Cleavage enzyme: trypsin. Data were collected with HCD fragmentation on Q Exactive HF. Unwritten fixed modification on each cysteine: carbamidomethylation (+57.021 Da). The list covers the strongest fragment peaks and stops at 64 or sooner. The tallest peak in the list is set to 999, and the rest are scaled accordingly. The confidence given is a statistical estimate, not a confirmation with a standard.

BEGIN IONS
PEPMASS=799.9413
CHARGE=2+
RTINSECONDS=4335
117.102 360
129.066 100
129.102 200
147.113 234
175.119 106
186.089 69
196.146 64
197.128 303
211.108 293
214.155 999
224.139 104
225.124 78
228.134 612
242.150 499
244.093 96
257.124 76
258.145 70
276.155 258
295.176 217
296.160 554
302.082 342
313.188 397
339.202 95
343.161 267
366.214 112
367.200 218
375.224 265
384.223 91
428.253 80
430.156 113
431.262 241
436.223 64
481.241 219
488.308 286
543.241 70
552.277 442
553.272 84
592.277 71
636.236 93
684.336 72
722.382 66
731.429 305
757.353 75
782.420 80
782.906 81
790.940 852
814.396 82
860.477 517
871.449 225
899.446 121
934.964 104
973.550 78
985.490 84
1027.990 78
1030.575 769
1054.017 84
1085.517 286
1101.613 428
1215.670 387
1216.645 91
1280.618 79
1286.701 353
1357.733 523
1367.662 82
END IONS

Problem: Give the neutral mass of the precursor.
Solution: It comes to 1597.868 Da, via (m/z − 1.00728) × 2.

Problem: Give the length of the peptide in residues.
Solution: The peptide has 16 residues.

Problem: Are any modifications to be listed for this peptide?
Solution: No, none.

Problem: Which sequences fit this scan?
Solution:
1. QIAANAGLEGSVIVEK (firm)

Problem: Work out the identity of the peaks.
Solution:
* 214.155 = a2
* 790.940 = prec-H2O++
* 1030.575 = y10
* 296.160 = b3-NH3
* 1357.733 = y14
* 860.477 = y8
* 242.150 = b2
* 552.277 = b6-NH3
* 1101.613 = y11
* 313.188 = b3
* 1286.701 = y13
* 731.429 = y7
* 488.308 = y4
* 375.224 = y3
* 276.155 = y2
* 147.113 = y1
* 481.241 = b5-NH3
* 367.200 = b4-NH3
* 295.176 = b3-H2O
* 129.102 = y1-H2O
* 366.214 = b4-H2O
* 224.139 = b2-H2O
* 129.066 = int(AG)
* 384.223 = b4
* 225.124 = b2-NH3
* 973.550 = y9
* 257.124 = int(AAN)
* 258.145 = y2-H2O
* 186.089 = int(AN)
* 722.382 = b8-NH3

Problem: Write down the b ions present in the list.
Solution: b2, b3 and b4.

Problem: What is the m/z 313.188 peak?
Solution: m/z 313.188 is labelled b3, which refers to the first 3 residues (QIA), charge 1+.